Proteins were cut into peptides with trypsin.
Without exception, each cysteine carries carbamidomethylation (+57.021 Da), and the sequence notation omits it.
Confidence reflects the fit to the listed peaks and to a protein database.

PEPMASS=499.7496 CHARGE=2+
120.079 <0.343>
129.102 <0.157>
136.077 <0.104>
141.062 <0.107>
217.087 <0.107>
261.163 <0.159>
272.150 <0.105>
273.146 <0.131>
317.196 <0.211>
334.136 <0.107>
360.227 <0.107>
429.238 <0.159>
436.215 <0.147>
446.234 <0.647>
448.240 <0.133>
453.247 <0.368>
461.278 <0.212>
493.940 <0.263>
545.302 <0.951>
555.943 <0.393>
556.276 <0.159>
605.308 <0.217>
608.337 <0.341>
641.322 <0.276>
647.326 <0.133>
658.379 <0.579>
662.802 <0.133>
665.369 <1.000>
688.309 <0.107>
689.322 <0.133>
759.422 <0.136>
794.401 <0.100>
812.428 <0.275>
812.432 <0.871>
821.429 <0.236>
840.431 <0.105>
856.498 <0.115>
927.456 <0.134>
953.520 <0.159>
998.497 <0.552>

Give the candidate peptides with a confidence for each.
ADFGFTVNK
Match probability: 99%
Also possible: -

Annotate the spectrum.
y6: 665.369
precursor: 998.497
imm(F): 120.079
y5: 608.337
y7: 812.428
y4: 461.278
y2: 261.163
y1-H2O: 129.102
y8: 927.456
y6-H2O: 647.326
b3: 334.136
y3: 360.227
y7-H2O: 794.401

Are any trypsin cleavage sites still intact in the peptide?
None were missed.

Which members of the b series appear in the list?
b3.

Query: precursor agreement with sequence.
Calculation gives m/z 499.7507, hence an error of -2.2 ppm.

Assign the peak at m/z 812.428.
The signal at m/z 812.428 corresponds to y7, namely the last 7 residues (FGFTVNK), charge 1+.